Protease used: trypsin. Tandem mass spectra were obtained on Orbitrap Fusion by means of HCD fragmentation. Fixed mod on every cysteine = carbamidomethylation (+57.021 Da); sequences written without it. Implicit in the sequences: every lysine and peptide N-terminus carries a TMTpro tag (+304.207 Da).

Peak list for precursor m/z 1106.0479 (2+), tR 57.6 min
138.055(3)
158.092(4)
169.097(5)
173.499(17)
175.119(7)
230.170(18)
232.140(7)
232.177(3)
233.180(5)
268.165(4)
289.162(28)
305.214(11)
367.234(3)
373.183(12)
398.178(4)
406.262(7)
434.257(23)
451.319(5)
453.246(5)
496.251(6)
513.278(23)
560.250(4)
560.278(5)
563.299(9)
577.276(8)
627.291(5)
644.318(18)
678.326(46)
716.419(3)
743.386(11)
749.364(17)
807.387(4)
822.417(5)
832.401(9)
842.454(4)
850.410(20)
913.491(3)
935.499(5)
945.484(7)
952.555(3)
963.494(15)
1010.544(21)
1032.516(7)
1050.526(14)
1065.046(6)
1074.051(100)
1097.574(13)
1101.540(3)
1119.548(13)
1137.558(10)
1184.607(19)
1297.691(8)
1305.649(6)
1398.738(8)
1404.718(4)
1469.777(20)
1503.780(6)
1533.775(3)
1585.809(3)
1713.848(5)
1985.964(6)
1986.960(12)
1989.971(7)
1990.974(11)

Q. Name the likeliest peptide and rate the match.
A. EEDATLSSPAVVMPTM[Oxidation]GR, 0.99

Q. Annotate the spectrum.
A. {"175.119": "y1", "232.140": "y2", "577.276": "y5", "807.387": "y7", "1533.775": "y15", "434.257": "b1", "563.299": "b2", "678.326": "b3", "749.364": "b4", "850.410": "b5", "963.494": "b6", "1050.526": "b7", "1137.558": "b8", "1305.649": "b10", "1404.718": "b11", "1503.780": "b12", "158.092": "y1-NH3", "513.278": "y5-CH4SO", "560.250": "y5-NH3", "644.318": "y6-CH4SO", "743.386": "y7-CH4SO", "842.454": "y8-CH4SO", "913.491": "y9-CH4SO", "1010.544": "y10-CH4SO", "1097.574": "y11-CH4SO", "1184.607": "y12-CH4SO", "1297.691": "y13-CH4SO", "1398.738": "y14-CH4SO", "1469.777": "y15-CH4SO", "1713.848": "y17-CH4SO", "832.401": "b5-H2O", "945.484": "b6-H2O", "1032.516": "b7-H2O", "1119.548": "b8-H2O", "406.262": "a1", "822.417": "a5", "935.499": "a6", "1074.051": "parent-CH4SO++", "268.165": "PAV internal", "367.234": "PAVV internal", "305.214": "intact tag"}

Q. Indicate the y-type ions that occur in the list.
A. y1, y2, y5, y7 and y15.

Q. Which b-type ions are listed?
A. b1, b2, b3, b4, b5, b6, b7, b8, b10, b11 and b12.